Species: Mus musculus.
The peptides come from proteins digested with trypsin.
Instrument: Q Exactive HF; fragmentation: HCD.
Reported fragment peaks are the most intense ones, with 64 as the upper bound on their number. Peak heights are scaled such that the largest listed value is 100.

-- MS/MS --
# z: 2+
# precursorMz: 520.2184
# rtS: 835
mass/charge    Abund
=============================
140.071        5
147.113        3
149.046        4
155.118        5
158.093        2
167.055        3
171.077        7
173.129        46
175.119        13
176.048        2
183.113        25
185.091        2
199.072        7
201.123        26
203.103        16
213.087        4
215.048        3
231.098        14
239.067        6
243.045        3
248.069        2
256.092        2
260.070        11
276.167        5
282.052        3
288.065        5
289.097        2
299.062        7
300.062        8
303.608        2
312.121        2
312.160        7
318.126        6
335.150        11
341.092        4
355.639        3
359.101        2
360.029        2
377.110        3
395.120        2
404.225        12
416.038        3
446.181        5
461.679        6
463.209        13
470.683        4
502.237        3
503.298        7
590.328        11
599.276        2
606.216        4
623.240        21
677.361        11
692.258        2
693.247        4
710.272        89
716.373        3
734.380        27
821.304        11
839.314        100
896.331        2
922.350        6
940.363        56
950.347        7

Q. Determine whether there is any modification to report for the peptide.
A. Yep: carbamidomethylation on C5 and carbamidomethylation on C7.

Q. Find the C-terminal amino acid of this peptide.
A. Arginine (R).

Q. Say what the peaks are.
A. 158.093 y1-NH3, 173.129 a2, 175.119 y1, 183.113 b2-H2O, 201.123 b2, 203.103 internal-TE-CO, 213.087 internal-TE-H2O, 231.098 internal-TE, 248.069 internal-SC(+57.02), 289.097 internal-C(+57.02)Q, 303.608 y4-NH3++, 312.121 y4++, 318.126 y2-NH3, 335.150 y2, 355.639 y5++, 359.101 internal-ESC(+57.02)-H2O, 377.110 internal-ESC(+57.02), 446.181 y3-NH3, 461.679 y7-H2O++, 463.209 y3, 470.683 y7++, 606.216 y4-NH3, 623.240 y4, 692.258 y5-H2O, 693.247 y5-NH3, 710.272 y5, 821.304 y6-H2O, 839.314 y6, 922.350 y7-H2O, 940.363 y7

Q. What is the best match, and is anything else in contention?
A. VTESC(+57.02)QC(+57.02)R (prob. 99%)

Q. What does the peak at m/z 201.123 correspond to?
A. The ion observed at m/z 201.123 is b2. It represents the first 2 residues (VT), charge 1+.

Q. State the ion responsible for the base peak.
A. The identity of the m/z 839.314 peak is y6: the last 6 residues (ESCQCR), charge 1+.

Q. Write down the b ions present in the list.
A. b2.